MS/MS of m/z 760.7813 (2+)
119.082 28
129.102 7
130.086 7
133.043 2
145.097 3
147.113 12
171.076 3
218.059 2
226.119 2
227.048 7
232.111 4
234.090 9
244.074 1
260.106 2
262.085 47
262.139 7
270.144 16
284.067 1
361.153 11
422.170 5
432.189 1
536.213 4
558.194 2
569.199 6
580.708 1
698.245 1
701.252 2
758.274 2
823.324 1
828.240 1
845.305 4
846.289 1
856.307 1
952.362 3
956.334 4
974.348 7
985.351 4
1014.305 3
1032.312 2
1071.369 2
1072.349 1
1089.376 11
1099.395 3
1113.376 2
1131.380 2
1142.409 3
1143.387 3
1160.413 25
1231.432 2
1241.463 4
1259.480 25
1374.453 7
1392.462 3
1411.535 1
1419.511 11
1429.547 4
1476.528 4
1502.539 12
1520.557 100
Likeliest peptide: TC[+57.0215]VADESAENC[+57.0215]DK, carrying a sodium ion in place of a proton (+21.982 Da) at an undetermined site
Confidence: 90%
From protein: Albumin (ALB, P02768)
Position in protein: 76-88
Measured neutral mass: 1519.548 Da
Peak identities:
119.082 28 none
129.102 7 y1-H2O
130.086 7 y1-NH3
133.043 2 imm C(cam)
145.097 3 none
147.113 12 y1
171.076 3 none
218.059 2 none
226.119 2 none
227.048 7 none
232.111 4 internal-C[+57.0215]V-CO
234.090 9 a2
244.074 1 b2-H2O
260.106 2 internal-C[+57.0215]V
262.085 47 b2
262.139 7 y2
270.144 16 none
284.067 1 none
361.153 11 b3
422.170 5 y3
432.189 1 b4
536.213 4 y4
558.194 2 none
569.199 6 b5
580.708 1 y10(2+)
698.245 1 b6
701.252 2 y12-H2O(2+)
758.274 2 none
823.324 1 y7
828.240 1 none
845.305 4 none
846.289 1 none
856.307 1 b8
952.362 3 y8
956.334 4 none
974.348 7 none
985.351 4 b9
1014.305 3 none
1032.312 2 none
1071.369 2 y9-H2O
1072.349 1 y9-NH3
1089.376 11 y9
1099.395 3 b10
1113.376 2 none
1131.380 2 none
1142.409 3 y10-H2O
1143.387 3 y10-NH3
1160.413 25 y10
1231.432 2 none
1241.463 4 y11-H2O
1259.480 25 y11
1374.453 7 b12
1392.462 3 none
1411.535 1 none
1419.511 11 y12
1429.547 4 none
1476.528 4 none
1502.539 12 none
1520.557 100 precursor

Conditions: Sample origin: Homo sapiens. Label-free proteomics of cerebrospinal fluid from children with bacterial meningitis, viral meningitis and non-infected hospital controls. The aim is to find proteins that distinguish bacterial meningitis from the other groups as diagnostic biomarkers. Recorded for this sample: material: cerebrospinal fluid. The proteins were cleaved with trypsin. Mass spectrometer used: Q Exactive. Peaks come from MaxQuant's processed lists, in which most multiply charged fragments are given as 1+.